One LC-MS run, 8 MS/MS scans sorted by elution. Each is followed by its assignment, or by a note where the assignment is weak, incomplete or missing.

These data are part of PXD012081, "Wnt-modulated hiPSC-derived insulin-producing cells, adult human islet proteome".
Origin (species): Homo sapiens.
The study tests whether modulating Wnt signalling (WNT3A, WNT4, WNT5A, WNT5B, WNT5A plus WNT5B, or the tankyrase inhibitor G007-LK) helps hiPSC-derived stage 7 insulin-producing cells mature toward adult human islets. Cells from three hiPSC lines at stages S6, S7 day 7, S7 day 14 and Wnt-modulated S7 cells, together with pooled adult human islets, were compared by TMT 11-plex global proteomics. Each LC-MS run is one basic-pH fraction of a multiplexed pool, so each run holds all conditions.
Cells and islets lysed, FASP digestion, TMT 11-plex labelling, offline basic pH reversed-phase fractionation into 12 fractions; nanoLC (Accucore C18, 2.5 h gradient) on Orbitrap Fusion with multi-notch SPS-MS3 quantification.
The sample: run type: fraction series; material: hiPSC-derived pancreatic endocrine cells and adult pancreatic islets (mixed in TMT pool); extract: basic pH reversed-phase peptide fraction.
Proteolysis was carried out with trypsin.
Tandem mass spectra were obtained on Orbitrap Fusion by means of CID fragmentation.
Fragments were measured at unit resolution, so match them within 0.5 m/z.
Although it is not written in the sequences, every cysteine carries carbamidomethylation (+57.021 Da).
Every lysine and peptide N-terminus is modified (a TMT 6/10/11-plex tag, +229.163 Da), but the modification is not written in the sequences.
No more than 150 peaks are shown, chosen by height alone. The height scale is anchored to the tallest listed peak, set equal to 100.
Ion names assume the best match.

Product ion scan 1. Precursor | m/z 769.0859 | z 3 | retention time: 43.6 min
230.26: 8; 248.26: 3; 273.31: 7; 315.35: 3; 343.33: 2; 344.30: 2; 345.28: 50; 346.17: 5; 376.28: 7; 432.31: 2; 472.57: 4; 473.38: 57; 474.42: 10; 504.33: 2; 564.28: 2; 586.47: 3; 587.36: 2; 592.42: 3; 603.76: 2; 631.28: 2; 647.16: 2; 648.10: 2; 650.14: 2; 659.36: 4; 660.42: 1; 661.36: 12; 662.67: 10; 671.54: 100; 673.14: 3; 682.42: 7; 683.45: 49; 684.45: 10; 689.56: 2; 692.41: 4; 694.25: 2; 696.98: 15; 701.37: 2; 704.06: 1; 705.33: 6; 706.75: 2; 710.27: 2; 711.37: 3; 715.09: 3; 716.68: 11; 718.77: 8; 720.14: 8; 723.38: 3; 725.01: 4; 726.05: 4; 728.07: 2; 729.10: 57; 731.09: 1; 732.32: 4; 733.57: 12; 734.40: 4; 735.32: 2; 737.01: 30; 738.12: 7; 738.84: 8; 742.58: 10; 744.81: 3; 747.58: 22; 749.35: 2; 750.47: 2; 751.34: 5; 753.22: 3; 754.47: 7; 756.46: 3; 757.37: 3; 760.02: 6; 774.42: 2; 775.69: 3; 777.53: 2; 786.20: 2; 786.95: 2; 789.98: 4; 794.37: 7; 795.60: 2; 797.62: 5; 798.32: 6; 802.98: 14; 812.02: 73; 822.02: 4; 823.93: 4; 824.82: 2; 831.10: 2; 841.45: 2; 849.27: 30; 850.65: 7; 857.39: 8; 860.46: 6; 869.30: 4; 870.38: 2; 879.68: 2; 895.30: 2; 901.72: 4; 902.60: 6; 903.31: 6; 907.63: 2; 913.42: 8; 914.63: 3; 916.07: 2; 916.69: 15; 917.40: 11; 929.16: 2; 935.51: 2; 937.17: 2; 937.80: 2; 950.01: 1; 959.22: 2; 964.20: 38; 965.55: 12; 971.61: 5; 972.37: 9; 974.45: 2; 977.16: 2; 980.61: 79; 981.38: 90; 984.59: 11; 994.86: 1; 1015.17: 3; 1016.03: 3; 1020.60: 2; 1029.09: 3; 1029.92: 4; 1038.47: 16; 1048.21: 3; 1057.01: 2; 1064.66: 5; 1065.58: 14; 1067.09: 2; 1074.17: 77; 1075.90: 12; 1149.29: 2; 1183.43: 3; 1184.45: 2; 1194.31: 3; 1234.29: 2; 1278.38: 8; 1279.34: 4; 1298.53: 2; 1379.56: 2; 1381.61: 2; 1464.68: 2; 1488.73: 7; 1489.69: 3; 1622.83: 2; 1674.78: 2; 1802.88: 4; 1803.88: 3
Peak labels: y1 (376.28); y2 (473.38); y3 (586.47); y4 (683.45); y6 (913.42); y7 (984.59); y8++ (671.54); y9++ (729.10); y11++ (822.02); y14++ (981.38); b1 (345.28); b2 (432.31); b3 (592.42); b6 (849.27); b7 (964.20); b8++ (661.36); b9++ (696.98); b10++ (747.58); b11++ (812.02); b12++ (860.46); b13++ (916.69); b14++ (965.55); y8-H2O++ (662.67); b11-H2O++ (802.98); y14-H2O++ or y14-NH3++ (972.37); y2 iso1 (474.42); y4 iso1 (684.45)
Call: N[Deamidated]SCAADDKATEPLPK (confidence 0.95)

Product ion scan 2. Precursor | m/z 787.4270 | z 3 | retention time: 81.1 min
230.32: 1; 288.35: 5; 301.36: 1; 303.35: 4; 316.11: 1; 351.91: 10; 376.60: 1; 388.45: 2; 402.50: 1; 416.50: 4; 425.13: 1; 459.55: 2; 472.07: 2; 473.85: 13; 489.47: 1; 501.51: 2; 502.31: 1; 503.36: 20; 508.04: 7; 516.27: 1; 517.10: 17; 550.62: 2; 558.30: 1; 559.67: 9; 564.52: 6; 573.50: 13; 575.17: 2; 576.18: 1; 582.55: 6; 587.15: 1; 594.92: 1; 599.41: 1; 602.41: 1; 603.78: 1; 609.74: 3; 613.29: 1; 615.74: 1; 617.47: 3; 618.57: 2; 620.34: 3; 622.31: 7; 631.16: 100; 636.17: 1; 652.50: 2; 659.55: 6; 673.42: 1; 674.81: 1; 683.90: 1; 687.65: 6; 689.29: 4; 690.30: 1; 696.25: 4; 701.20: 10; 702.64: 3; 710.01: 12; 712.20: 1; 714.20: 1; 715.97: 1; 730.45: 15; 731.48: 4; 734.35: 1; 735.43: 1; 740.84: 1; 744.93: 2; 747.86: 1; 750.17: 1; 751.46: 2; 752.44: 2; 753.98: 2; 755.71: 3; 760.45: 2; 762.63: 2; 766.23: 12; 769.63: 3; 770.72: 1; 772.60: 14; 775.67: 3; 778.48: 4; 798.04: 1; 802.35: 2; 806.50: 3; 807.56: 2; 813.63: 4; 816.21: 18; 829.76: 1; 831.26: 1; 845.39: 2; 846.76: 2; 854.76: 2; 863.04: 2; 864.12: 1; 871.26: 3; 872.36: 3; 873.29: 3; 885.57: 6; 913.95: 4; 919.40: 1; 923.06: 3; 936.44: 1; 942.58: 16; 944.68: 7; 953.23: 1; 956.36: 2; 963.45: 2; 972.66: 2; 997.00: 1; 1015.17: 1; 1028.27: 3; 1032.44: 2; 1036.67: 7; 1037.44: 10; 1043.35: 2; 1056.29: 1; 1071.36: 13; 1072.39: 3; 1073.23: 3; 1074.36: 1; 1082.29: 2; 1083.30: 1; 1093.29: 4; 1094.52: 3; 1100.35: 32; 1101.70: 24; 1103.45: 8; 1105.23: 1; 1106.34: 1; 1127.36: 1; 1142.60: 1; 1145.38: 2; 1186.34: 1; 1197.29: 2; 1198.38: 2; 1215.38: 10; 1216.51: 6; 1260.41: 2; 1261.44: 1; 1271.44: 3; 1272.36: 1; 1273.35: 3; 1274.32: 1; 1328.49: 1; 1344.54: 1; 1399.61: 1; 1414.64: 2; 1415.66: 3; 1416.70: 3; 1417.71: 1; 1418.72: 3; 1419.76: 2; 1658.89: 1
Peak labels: y5 (617.47); y6 (730.45); y8 (942.58); y10 (1100.35); y10++ (550.62); y11 (1215.38); y13 (1415.66); b2++ (351.91); b5++ (517.10); b6 (1145.38); b6++ (573.50); b7++ (631.16); b8++ (659.55); b9 (1418.72); b9++ (710.01); b11++ (816.21); b12++ (872.36); b13++ (923.06); b14++ (972.66); b15++ (1037.44); b9-H2O++ or b9-NH3++ (701.20); y5 iso1 (618.57); y6 iso1 (731.48); y11 iso1 (1216.51); y13 iso1 (1416.70); b9 iso1 (1419.76)
Call: KDENSIN[Deamidated]GTPDITVEIR (confidence 0.98)

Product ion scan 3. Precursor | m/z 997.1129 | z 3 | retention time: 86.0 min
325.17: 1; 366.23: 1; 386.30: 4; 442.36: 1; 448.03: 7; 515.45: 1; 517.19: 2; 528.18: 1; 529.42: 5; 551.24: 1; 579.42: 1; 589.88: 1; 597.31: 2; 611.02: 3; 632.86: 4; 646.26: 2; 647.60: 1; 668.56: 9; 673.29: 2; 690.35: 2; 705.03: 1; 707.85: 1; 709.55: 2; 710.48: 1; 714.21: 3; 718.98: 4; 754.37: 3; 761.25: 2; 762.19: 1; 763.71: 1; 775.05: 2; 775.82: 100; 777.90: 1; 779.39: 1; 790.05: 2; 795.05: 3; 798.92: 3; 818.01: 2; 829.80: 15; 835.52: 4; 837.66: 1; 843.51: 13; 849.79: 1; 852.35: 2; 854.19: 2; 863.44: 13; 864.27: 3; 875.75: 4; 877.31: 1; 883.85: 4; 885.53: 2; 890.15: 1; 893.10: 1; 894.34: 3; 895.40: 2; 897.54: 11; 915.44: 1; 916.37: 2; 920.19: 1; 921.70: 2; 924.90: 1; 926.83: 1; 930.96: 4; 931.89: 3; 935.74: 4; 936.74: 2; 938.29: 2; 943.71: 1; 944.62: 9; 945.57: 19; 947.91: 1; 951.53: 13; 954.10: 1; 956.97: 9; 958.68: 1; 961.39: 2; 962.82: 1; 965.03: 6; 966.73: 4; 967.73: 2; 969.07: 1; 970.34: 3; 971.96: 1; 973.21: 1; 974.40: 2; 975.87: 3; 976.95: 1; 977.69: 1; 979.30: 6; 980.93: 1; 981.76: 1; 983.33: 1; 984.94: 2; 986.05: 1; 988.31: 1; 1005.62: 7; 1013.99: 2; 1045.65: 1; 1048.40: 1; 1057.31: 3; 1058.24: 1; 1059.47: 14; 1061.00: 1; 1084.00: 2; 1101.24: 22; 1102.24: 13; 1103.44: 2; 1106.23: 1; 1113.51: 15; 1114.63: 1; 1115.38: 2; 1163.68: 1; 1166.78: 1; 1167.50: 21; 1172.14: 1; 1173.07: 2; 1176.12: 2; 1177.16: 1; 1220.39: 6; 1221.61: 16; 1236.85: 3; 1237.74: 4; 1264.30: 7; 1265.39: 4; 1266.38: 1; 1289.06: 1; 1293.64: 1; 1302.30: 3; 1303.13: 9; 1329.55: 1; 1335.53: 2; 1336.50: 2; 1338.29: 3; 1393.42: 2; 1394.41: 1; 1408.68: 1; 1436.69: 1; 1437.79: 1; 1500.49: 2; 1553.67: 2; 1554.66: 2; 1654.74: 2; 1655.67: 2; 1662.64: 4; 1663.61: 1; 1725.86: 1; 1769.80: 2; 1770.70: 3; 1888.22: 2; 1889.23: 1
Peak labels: y4 (517.19); y5 (646.26); y9 (1101.24); y10 (1264.30); y15++ (966.73); b6 (894.34); b7 (1057.31); b8 (1220.39); b9++ (668.56); b11++ (798.92); b12++ (863.44); b13++ (944.62); b18++ (1236.85); b19++ (1302.30); b6 iso1 (895.40); b7 iso1 (1058.24); y9 iso1 (1102.24); y10 iso1 (1265.39)
Call: IVHSLDYYN[Deamidated]TCEYPNEDEMPNR (confidence 0.98)

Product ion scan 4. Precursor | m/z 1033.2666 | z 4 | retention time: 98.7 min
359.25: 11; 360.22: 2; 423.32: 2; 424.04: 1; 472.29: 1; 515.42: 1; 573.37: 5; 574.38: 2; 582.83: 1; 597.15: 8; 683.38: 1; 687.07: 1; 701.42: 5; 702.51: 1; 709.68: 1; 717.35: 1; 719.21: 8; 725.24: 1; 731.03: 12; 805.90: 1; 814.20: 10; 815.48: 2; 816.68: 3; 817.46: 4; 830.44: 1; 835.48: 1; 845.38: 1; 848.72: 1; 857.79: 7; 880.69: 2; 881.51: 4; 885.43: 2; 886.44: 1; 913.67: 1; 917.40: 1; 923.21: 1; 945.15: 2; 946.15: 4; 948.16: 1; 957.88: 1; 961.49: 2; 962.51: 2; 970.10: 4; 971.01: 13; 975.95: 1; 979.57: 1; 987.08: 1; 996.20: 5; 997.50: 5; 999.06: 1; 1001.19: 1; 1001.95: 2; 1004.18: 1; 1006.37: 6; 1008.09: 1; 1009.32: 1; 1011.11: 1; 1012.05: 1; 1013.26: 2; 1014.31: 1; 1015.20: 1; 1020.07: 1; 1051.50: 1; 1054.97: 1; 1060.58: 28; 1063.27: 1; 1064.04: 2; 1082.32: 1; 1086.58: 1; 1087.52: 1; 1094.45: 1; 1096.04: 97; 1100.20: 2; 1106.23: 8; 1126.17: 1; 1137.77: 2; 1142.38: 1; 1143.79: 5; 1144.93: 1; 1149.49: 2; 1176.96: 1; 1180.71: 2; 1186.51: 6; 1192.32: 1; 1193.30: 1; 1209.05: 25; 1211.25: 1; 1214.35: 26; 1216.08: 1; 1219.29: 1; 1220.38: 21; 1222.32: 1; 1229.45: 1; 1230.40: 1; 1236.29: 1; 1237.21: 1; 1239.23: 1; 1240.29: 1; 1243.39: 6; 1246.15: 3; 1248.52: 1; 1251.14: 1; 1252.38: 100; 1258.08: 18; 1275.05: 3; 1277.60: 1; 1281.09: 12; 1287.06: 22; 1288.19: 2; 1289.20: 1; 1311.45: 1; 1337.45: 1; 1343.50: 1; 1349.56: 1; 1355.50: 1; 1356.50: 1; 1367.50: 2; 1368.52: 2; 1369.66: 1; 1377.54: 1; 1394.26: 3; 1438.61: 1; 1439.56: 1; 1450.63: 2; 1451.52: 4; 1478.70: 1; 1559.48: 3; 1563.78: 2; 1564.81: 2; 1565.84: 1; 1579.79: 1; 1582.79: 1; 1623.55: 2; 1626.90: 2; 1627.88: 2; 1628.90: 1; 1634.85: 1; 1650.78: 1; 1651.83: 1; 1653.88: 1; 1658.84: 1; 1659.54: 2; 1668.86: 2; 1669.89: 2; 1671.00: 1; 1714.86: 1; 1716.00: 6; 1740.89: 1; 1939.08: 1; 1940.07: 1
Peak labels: y5 (573.37); y6 (701.42); y15++ (814.20); y16++ (857.79); y19++ (1006.37); y32+++ (1258.08); b3++ (423.32); b6++ (597.15); b8++ (719.21); b11++ (881.51); b12++ (946.15); b14++ (1060.58); b15++ (1096.04); b17++ (1209.05); b21++ (1394.26); b22++ (1451.52); b24++ (1559.48); b25++ (1623.55); y18-H2O++ (961.49); y3 or b1 (359.25); b18++ or y32-H2O+++ (1252.38); y5 iso1 (574.38); y6 iso1 (702.51)
Call: EKEPSYPM[Oxidation]PVQ[Deamidated]ETQAPESPGENSEQALQTLSPR (confidence 0.45); EKEPSYPM[Oxidation]PVQETQ[Deamidated]APESPGENSEQALQTLSPR (confidence 0.10); EKEPSYP[Oxidation]MPVQ[Deamidated]ETQAPESPGENSEQALQTLSPR (confidence 0.05); something unlisted (confidence 0.40)
The site of the modification is ambiguous.

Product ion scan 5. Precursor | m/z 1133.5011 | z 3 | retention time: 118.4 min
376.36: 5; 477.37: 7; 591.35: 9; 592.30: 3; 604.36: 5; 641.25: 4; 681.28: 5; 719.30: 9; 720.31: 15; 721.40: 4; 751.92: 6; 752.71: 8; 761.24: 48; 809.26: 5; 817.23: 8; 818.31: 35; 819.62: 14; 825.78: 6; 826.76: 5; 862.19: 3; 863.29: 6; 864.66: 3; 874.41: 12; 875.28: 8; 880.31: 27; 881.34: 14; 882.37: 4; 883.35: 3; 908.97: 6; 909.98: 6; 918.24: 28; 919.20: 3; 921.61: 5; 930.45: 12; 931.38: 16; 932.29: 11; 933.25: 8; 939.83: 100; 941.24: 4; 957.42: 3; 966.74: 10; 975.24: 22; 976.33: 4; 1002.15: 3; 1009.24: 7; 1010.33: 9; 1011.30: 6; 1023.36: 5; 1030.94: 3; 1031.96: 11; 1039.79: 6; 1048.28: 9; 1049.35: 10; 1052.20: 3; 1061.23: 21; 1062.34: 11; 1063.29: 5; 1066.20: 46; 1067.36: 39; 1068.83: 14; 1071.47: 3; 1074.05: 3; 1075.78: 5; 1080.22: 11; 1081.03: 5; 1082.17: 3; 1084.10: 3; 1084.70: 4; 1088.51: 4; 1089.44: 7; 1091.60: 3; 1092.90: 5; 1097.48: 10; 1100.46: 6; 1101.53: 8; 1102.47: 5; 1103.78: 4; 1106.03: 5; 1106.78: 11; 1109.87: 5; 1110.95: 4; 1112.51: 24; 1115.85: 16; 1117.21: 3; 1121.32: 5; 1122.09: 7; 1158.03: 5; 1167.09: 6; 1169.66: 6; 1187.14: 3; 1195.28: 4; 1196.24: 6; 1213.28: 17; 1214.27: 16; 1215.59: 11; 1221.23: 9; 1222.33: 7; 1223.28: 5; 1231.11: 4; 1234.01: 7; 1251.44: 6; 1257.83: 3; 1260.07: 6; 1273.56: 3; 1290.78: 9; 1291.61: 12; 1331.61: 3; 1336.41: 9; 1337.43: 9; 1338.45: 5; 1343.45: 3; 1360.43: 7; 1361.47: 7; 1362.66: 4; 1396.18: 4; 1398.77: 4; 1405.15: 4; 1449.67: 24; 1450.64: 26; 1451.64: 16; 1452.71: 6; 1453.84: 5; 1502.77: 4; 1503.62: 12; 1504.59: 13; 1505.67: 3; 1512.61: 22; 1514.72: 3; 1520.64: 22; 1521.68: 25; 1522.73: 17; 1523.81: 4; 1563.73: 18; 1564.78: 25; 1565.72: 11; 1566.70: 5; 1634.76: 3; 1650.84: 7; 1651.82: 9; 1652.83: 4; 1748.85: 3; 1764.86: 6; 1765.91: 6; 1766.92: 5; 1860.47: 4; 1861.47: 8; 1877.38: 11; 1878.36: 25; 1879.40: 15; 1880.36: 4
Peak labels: y3 (591.35); y4 (720.31); y5 (880.31); y6 (1009.24); y7 (1066.20); y8 (1213.28); y9 (1360.43); y10 (1520.64); y10++ (761.24); y13++ (918.24); y14++ (975.24); y15++ (1031.96); y16++ (1089.44); y18++ (1234.01); y19++ (1290.78); b3 (604.36); b4 (719.30); b5 (818.31); b7 (1061.23); b8 (1221.23); b9 (1336.41); b10 (1449.67); b14++ (939.83); y7-NH3 (1049.35); y11++ or b12-H2O++ (817.23); y12++ or b13-H2O++ (874.41); y3 iso1 (592.30); y4 iso1 (721.40); y5 iso1 (881.34); b7 iso1 (1062.34); y7 iso1 (1067.36); y8 iso1 (1214.27); b8 iso1 (1222.33); b9 iso1 (1337.43); y9 iso1 (1361.47); b10 iso1 (1450.64); y10 iso1 (1521.68)
Call: TCIDVNECDLN[Deamidated]SNICM[Oxidation]FGECENTK (confidence 0.30); TCIDVNECDLNSN[Deamidated]ICM[Oxidation]FGECENTK (confidence 0.25); TCIDVNECDLNSNICM[Oxidation]FGECENTK at M+1 (confidence 0.10); something unlisted (confidence 0.35)

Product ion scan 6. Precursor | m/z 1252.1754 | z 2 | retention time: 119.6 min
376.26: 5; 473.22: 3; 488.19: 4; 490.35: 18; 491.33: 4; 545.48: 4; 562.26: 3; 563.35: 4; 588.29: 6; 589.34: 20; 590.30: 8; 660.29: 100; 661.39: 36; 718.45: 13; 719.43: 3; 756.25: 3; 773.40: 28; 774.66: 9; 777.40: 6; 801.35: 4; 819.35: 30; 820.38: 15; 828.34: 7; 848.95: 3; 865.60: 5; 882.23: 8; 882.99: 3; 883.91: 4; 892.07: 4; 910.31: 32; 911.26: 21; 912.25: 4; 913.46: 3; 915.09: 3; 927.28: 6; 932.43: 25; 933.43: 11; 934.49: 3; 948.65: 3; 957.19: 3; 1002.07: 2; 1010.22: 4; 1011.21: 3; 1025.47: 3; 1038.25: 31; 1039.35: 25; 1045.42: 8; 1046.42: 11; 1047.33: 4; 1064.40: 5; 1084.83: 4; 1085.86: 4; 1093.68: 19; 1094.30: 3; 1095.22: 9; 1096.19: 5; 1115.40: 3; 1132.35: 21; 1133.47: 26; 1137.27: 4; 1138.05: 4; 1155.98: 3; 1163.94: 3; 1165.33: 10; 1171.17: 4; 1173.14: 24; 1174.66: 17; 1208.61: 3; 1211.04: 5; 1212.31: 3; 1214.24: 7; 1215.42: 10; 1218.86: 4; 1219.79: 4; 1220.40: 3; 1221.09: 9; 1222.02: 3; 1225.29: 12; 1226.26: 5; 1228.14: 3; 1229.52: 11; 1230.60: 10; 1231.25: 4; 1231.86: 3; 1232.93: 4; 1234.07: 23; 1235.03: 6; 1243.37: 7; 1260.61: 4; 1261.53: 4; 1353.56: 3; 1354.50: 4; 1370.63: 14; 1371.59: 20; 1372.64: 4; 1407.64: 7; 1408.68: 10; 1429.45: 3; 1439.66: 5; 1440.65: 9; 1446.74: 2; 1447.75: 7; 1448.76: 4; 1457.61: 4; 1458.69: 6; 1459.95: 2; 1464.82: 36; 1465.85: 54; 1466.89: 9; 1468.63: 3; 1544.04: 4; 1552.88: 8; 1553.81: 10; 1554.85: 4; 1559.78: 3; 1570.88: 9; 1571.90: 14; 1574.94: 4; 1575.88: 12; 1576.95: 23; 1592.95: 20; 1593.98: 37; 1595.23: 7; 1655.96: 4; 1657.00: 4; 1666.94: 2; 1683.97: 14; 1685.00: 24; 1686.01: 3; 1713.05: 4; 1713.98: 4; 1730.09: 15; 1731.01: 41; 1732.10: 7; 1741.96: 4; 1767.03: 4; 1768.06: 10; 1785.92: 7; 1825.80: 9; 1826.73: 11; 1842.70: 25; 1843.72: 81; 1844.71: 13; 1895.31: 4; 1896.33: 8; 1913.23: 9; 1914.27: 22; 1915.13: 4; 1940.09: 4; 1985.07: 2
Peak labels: y1 (376.26); y2 (490.35); y3 (589.34); y4 (718.45); y5 (819.35); y6 (932.43); y7 (1045.42); y8 (1132.35); y9 (1260.61); y10 (1407.64); y11 (1464.82); y12 (1592.95); y13 (1730.09); y14 (1842.70); y19++ (1093.68); b4 (488.19); b6 (660.29); b7 (773.40); b8 (910.31); b9 (1038.25); b10 (1095.22); b12 (1370.63); b13 (1457.61); b14 (1570.88); b15 (1683.97); y2-NH3 (473.22); y5-H2O (801.35); y11-H2O (1446.74); y11-NH3 (1447.75); y12-NH3 (1575.88); b12-NH3 (1353.56); b13-H2O (1439.66); b13-NH3 (1440.65); b14-NH3 (1553.81); y2 iso1 (491.33); y3 iso1 (590.30); b6 iso1 (661.39); y4 iso1 (719.43); y5 iso1 (820.38); b8 iso1 (911.26); y6 iso1 (933.43); b9 iso1 (1039.35); b10 iso1 (1096.19); y9 iso1 (1261.53); y11-NH3 iso1 (1448.76); b14-NH3 iso1 (1554.85)
Call: SGGGGDIHQGFQSLLTEVNK at M+1 (confidence 0.99)

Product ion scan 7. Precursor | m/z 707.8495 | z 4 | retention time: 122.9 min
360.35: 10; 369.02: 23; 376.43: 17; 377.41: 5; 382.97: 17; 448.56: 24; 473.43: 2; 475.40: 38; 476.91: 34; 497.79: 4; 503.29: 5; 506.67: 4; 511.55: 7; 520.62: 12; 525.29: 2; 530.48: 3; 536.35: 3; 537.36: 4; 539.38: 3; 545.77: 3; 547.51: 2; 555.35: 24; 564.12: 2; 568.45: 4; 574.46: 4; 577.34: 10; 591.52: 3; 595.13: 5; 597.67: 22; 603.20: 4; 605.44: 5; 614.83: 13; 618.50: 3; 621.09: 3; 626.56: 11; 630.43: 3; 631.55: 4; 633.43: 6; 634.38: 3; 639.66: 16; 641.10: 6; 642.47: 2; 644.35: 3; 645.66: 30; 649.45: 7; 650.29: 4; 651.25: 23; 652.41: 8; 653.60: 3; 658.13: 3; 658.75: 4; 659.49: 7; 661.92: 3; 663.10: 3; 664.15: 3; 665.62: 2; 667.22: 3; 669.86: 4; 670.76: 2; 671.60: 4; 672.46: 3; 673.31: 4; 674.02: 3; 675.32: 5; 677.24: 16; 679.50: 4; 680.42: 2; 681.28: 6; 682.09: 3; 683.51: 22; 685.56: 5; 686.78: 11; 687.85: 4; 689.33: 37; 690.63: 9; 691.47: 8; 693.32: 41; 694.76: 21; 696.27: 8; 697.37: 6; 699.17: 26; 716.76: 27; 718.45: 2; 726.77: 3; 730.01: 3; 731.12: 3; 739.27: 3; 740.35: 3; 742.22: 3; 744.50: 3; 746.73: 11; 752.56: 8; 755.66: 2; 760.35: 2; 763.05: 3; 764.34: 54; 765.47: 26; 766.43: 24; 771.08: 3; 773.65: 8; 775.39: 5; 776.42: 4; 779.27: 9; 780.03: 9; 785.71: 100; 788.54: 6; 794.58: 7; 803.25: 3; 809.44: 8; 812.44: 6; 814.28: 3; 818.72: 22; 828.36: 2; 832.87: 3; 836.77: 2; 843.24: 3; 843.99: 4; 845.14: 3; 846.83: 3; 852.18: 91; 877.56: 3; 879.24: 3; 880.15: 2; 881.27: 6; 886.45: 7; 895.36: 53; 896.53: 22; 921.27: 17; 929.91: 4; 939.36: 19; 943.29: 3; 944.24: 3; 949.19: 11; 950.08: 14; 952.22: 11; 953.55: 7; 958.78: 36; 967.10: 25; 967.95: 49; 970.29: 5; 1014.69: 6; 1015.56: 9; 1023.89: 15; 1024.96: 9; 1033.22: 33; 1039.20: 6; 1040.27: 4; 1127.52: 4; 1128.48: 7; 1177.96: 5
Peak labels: y2 (475.40); y4 (689.33); y10++ (716.76); y13++ (852.18); y15+++ (626.56); y16++ (967.95); y17++ (1033.22); b3 (651.25); b4 (764.34); b6++ (476.91); b5 or y14++ (895.36); b3 iso1 (652.41); b4 iso1 (765.47)
Call: FCNIMGSSNGVDQEHFSN[Deamidated]VVK (confidence 0.75); FCNIMGSSN[Deamidated]GVDQEHFSNVVK (confidence 0.15)
The site of the modification is ambiguous.

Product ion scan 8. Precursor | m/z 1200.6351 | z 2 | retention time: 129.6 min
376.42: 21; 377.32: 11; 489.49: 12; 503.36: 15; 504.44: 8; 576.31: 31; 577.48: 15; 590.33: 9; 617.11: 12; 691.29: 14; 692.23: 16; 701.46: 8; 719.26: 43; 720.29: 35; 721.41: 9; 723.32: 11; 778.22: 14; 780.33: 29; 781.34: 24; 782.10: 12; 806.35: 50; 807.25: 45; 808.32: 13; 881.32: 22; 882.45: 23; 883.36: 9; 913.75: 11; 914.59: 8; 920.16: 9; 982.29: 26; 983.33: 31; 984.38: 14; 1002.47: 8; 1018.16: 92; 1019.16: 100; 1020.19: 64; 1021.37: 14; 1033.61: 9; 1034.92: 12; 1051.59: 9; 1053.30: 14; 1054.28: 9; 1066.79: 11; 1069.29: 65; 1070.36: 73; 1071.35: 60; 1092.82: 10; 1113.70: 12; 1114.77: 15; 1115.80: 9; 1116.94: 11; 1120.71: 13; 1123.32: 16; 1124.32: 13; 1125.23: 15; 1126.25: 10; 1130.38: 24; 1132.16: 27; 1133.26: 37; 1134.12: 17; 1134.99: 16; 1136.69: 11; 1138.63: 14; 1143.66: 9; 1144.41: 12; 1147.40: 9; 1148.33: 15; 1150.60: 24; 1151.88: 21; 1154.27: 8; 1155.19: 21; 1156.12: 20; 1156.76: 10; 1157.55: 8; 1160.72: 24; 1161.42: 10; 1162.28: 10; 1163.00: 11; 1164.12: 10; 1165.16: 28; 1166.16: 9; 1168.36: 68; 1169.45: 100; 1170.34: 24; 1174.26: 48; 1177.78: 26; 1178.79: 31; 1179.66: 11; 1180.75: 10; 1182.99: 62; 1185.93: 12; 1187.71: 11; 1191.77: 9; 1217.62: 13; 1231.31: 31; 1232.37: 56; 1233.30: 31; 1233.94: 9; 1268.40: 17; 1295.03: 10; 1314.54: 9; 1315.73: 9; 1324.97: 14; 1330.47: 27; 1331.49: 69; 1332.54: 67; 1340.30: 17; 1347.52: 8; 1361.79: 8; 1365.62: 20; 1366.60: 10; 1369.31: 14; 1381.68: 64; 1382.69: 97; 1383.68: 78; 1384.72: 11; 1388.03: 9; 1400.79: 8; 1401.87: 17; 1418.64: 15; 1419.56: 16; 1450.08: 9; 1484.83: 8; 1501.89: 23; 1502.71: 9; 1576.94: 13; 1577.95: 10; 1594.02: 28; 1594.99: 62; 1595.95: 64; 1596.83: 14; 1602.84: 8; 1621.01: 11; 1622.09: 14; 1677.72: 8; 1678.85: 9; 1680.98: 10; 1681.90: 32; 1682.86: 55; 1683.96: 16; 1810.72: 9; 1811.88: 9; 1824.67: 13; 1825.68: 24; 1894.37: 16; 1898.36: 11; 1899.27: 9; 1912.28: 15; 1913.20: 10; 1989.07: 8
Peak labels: y3 (576.31); y4 (723.32); y5 (780.33); y6 (881.32); y7 (982.29); y8 (1069.29); y9 (1168.36); y11 (1382.69); y13 (1594.99); y14 (1681.90); y15 (1810.72); b3 (590.33); b4 (719.26); b5 (806.35); b7 (1018.16); b8 (1133.26); b9 (1232.37); b10 (1331.49); b11 (1418.64); b14 (1677.72); b15 (1824.67); y11-NH3 (1365.62); b10-NH3 (1314.54); a4 (691.29); a5 (778.22); prec-H2O++ (1191.77); y3 iso1 (577.48); b8 iso1 (1134.12); b9 iso1 (1233.30); b10 iso1 (1332.54); y11-NH3 iso1 (1366.60); y11 iso1 (1383.68); y13 iso1 (1595.95); b14 iso1 (1678.85); y15 iso1 (1811.88)
Call: LCSESPDN[Deamidated]VVSTTGFSIK (confidence 0.85); LCSESPDNVVSTTGFSIK at M+1 (confidence 0.05)
The extra dalton could be deamidation or an isotope peak.